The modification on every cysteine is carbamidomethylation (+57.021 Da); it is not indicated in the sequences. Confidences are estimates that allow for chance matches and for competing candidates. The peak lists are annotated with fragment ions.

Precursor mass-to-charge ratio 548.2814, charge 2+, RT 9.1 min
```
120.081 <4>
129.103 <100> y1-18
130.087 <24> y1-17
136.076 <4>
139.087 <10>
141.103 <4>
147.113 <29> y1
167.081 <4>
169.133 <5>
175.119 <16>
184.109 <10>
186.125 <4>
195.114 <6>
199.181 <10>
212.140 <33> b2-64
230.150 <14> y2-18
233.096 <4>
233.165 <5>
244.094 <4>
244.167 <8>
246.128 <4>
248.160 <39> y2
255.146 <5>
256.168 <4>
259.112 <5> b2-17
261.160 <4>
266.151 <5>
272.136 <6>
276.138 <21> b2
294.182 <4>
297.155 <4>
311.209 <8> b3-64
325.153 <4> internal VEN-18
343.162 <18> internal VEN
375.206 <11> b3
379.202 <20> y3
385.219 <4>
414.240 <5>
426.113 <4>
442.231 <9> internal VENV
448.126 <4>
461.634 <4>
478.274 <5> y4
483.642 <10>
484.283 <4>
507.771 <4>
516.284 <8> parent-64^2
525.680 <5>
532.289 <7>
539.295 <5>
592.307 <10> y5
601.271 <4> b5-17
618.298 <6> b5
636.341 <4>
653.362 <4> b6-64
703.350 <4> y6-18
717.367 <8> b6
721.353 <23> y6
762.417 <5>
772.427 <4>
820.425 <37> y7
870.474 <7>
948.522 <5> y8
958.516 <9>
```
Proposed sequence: M[Oxidation]KVENVMTK 99%
Modified residues: oxidation on M1
Chemical formula: C45H82N12O15S2
Intensity explained: 67%
Measured neutral mass: 1094.548 Da
Residues whose order the peaks leave open: none

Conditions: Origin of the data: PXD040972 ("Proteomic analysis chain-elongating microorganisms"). Recorded for this sample: organism: Clostridium kluyveri-dominated enrichment culture; material: cell pellet; medium: mineral medium. The sample was digested using trypsin. The fragmentation method was HCD, and the measurements were made on Q Exactive.